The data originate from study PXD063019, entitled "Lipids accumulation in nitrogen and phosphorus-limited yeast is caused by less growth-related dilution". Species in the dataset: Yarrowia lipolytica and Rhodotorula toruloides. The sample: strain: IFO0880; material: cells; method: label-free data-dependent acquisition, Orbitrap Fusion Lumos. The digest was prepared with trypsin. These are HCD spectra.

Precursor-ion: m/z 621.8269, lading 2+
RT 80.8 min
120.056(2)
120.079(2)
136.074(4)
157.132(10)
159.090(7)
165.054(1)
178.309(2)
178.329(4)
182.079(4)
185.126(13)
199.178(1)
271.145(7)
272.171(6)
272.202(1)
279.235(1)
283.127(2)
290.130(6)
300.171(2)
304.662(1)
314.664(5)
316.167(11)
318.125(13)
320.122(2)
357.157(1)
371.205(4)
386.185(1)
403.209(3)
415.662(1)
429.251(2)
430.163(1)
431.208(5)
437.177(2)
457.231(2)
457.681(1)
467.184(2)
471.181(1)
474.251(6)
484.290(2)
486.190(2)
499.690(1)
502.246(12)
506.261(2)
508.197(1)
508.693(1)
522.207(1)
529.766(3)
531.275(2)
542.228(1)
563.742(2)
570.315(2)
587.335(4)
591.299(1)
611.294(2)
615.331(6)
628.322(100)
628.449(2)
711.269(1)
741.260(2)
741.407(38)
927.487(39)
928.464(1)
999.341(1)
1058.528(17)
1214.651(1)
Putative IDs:
#1 ALMWLPQMPR | 0.50
#2 AIMWLPQMPR | 0.50
I/L variants: identical fragment masses.
Measured neutral mass: 1241.639 Da
Identified fragments for the first candidate:
272.171 → y2
403.209 → y3
531.275 → y4
628.322 → y5
314.664 → y5(2+)
741.407 → y6
371.205 → y6(2+)
927.487 → y7
1058.528 → y8
529.766 → y8(2+)
185.126 → b2
316.167 → b3
502.246 → b4
615.331 → b5
386.185 → y3-NH3
611.294 → y5-NH3
157.132 → a2
474.251 → a4
587.335 → a5
290.130 → int(MW-CO)
300.171 → int(WL)
318.125 → int(MW)
357.157 → int(PQM)
431.208 → int(LMW)
159.090 → W immonium